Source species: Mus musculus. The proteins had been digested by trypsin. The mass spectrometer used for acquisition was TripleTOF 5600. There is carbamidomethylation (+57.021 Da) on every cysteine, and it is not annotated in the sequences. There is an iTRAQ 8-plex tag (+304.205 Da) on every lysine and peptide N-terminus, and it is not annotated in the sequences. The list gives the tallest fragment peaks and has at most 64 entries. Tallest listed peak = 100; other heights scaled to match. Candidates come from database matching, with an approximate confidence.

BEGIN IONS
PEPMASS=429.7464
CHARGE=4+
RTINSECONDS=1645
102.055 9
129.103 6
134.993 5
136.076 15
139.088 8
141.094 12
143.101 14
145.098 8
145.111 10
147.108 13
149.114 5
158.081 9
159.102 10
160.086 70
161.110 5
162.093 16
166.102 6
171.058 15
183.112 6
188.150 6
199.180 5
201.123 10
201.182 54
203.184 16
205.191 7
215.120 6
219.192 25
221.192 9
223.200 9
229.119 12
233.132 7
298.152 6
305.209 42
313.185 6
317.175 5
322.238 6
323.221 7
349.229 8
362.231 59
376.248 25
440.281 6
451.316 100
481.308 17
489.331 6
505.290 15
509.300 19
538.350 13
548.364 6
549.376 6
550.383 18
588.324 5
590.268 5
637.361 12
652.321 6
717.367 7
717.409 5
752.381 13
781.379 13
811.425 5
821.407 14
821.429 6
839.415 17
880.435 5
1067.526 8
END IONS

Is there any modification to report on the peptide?
No, there is none to report.

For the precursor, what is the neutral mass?
Take the m/z, subtract 1.00728, multiply what remains by 4, and you get 1714.956 Da.

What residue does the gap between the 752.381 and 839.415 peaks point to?
The gap is 87.034, which matches serine (S), residue mass 87.032.

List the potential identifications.
GFQDSVEVVK 99%

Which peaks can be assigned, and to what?
102.055 = imm E | 305.209 = whole tag | 362.231 = b1 | 451.316 = y1 | 481.308 = a2 | 509.300 = b2 | 550.383 = y2 | 637.361 = b3 | 752.381 = b4 | 811.425 = a5 | 821.407 = b5-H2O | 839.415 = b5 | 1067.526 = b7

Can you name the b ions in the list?
b1, b2, b3, b4, b5 and b7.

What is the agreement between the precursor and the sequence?
Since the calculated m/z is 429.7502, the error works out to -8.7 ppm.

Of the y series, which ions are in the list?
y1 and y2.

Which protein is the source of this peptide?
Keratinocyte-associated transmembrane protein 2 (Kct2, Q8K201), residues 173 to 182; number of other genes with the same peptide: 1.